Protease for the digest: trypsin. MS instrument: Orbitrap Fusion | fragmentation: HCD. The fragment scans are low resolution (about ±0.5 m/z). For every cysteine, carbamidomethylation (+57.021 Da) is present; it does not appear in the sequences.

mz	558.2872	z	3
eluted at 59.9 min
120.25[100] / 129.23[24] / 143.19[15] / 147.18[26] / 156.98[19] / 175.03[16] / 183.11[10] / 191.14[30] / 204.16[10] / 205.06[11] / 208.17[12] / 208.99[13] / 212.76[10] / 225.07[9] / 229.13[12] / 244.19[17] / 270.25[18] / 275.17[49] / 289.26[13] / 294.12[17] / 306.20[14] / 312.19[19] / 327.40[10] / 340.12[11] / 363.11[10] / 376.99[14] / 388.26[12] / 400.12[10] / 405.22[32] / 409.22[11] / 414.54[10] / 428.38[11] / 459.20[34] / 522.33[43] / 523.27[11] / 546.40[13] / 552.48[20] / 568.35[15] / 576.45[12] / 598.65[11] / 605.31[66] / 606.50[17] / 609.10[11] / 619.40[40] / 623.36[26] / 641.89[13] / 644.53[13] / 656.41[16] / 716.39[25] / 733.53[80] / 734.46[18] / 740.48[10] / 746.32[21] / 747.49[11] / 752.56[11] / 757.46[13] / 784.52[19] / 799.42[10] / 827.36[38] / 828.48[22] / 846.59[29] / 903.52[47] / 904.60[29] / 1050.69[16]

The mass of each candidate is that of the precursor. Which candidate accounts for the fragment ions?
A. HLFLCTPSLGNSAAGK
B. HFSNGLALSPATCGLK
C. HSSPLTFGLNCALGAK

C fits best. The b and y ion matches total 3 for A, 6 for B and 19 for C.

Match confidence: confident
Ions assigned: {"y1": 147.18, "y3": 275.17, "y4": 388.26, "y5": 459.20, "y6": 619.40, "y7": 733.53, "y8": 846.59, "y9": 903.52, "y10": 1050.69, "y11++": 576.45, "b2": 225.07, "b3": 312.19, "b4": 409.22, "b5": 522.33, "b6": 623.36, "b8": 827.36, "b8++": 414.54, "b3-H2O": 294.12, "b6-H2O": 605.31, "b8-H2O++": 405.22, "precursor-H2O+++": 552.48, "imm(F)": 120.25, "b5 13C": 523.27, "b6-H2O 13C": 606.50, "y7 13C": 734.46, "b8 13C": 828.48, "y9 13C": 904.60}